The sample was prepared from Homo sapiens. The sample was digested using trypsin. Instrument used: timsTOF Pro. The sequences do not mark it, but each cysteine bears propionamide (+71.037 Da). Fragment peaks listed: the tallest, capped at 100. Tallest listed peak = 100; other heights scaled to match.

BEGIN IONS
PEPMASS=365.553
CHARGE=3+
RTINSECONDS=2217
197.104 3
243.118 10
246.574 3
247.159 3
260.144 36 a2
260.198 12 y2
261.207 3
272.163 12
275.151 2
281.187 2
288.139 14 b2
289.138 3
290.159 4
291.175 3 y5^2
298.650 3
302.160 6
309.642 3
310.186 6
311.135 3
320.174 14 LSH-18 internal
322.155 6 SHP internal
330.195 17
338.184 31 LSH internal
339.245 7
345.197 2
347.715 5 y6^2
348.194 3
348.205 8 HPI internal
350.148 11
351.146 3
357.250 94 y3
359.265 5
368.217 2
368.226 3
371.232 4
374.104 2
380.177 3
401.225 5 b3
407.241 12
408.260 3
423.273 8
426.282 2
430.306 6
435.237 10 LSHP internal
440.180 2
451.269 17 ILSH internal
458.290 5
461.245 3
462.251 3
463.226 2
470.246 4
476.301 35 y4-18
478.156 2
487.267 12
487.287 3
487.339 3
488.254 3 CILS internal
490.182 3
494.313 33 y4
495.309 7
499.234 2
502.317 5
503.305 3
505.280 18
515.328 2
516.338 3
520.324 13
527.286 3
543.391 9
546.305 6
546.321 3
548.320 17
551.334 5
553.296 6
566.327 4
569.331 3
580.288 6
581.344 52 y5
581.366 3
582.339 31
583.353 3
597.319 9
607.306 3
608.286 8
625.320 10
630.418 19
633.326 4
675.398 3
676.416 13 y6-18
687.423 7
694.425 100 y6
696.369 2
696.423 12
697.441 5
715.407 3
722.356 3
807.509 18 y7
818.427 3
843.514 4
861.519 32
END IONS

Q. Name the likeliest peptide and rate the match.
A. ICILSHPIK (99%)